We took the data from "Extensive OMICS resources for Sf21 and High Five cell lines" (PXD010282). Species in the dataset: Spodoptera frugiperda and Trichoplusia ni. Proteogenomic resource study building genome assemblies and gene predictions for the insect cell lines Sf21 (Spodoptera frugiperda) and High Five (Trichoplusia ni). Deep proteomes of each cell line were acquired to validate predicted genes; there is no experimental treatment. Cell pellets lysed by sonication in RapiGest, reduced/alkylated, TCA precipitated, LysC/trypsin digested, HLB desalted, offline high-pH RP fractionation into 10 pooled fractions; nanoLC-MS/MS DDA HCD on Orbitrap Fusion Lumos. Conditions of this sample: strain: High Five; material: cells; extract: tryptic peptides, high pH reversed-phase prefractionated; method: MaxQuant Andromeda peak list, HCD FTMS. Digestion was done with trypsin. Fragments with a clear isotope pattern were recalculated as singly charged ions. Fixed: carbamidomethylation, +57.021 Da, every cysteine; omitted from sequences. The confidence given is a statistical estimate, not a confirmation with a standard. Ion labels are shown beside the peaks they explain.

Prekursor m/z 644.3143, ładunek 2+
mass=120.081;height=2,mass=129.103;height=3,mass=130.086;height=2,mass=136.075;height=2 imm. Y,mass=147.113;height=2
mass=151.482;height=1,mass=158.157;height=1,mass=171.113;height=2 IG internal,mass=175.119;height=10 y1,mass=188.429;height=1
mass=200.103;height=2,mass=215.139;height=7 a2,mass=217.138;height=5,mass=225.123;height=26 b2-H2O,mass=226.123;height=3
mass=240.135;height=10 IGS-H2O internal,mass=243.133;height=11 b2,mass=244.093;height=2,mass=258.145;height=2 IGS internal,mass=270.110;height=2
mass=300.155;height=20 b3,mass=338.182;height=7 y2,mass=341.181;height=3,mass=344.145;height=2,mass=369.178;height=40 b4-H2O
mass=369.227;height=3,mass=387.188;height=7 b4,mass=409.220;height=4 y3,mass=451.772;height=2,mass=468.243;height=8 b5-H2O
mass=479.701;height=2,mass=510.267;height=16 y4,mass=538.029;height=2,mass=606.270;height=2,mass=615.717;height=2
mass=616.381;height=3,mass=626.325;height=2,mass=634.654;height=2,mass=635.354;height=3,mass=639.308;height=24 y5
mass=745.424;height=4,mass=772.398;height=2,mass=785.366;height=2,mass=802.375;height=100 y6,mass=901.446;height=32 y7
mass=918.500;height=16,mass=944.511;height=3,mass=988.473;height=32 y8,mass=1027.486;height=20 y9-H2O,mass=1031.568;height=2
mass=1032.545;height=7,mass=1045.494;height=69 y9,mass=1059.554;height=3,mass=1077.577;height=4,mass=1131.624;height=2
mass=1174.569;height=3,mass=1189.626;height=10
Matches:
1) (ac)-SIGSVYETAYR [0.99]
Mods: acetylation on the N-terminus
Calculated mass: 1286.6143 Da
Backbone bonds with an ion: 9 of 10
Neutral mass: 1286.614 Da
Residues the ladder does not order: S1-I2